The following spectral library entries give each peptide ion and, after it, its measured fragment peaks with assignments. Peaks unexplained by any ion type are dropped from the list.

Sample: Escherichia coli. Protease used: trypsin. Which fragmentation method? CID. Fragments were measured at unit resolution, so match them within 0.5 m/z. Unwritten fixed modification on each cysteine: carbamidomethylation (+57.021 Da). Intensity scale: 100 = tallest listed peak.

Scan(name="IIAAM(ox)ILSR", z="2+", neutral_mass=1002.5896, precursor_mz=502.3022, m_z=[175.08,199.13,227.15,262.10,375.17,389.13,470.18,493.36,629.28,635.27,706.23,742.30,743.39,777.29,778.27], int=[5,19,21,16,6,11,9,61,7,8,10,18,5,100,28], label=["y1","a2","b2","y2","y3","y7²⁺","y4-H2O","p-H2O²⁺","b6","y5","y6","b7","b7 iso1","y7","y7 iso1"])
Match confidence: very high, 99%